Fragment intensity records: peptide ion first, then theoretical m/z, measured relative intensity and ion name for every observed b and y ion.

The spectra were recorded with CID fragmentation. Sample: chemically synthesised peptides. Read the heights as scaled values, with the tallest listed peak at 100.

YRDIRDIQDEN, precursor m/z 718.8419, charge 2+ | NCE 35
320.172	3	b2
352.696	2	b5^2
410.209	7	b6^2
435.199	19	b3
445.204	2	y7^2
466.751	2	b7^2
501.746	1	y8^2
530.780	3	b8^2
548.283	3	b4
559.260	2	y9^2
588.294	100	b9^2
618.273	5	y5
652.815	32	b10^2
704.384	2	b5
819.411	11	b6
889.401	1	y7
1002.485	17	y8
1117.512	3	y9

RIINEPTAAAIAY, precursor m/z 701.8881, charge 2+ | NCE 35
253.118	4	y2
366.202	3	y3
383.277	2	b3
437.239	3	y4
448.253	1	b8^2
483.772	10	b9^2
497.319	3	b4
508.277	4	y5
519.291	41	b10^2
575.833	100	b11^2
579.314	1	y6
611.351	83	b12^2
626.362	7	b5
680.361	3	y7
723.415	1	b6
777.414	5	y8
824.462	4	b7
895.500	6	b8
906.457	3	y9
966.537	10	b9
1020.500	2	y10
1037.574	30	b10
1150.658	16	b11

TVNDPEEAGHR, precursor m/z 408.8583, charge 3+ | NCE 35
175.119	2	y1
201.123	14	b2
285.143	1	y5^2
369.199	3	y3
398.191	21	y7^2
430.193	2	b4
440.236	2	y4
455.704	4	y8^2
512.726	100	y9^2
525.728	3	b10^2
562.260	4	y10^2
656.289	1	b6
795.374	2	y7